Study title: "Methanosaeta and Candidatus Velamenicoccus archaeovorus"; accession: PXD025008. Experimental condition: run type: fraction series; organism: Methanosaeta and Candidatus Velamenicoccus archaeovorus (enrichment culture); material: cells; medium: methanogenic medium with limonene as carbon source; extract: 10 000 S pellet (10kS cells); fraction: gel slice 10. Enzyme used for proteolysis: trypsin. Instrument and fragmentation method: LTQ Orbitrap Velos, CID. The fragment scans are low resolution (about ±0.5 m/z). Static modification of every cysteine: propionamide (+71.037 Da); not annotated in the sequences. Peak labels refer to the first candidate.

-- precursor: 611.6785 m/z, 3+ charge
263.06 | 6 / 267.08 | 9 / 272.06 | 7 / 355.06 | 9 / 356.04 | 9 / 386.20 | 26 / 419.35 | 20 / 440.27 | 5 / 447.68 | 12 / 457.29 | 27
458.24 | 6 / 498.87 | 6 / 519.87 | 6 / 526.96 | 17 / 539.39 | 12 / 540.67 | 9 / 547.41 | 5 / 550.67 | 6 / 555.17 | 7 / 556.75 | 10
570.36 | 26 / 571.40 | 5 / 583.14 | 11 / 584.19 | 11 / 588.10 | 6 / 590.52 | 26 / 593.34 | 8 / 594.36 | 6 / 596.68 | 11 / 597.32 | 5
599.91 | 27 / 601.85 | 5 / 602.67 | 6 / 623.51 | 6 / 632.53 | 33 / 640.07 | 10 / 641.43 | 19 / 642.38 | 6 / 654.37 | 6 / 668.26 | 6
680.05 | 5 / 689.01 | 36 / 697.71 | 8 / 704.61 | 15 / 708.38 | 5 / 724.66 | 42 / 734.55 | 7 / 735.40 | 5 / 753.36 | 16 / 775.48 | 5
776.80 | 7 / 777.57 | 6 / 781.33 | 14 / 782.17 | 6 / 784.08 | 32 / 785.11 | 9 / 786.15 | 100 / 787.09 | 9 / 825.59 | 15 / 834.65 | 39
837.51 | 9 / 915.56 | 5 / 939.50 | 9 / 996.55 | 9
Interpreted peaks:
- y3 +NPR, 386.20
- y4 +A, 457.29
- y5 +L, 570.36
- y6 +A, 641.43
- y8 +PV, 837.51
- y8^2+, 419.35
- y9^2+ +G, 447.68
- y11^2+ +GE, 540.67
- y12^2+ +V, 590.52
- y14^2+ +VD, 697.71
- b5, 539.39
- b6 +D, 654.37
- b7 +V, 753.36
- b9 +GE, 939.50
- b10 +G, 996.55
- b10^2+, 498.87
- b11^2+ +P, 547.41
- b13^2+ +VA, 632.53
- b14^2+ +L, 689.01
- b15^2+ +A, 724.66
- b16^2+ +N, 781.33
- b14-H2O^2+, 680.05
- y4 iso1, 458.24
- y5 iso1, 571.40
- y6 iso1, 642.38
First choice: QLVVVDVGEGPVALANPR (confidence 0.98)
Modifications: none | Molecular formula: C81H137N23O25 | Error: -1.0 ppm | Explained intensity: 45% | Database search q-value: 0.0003 | Observed mass: 1832.014 Da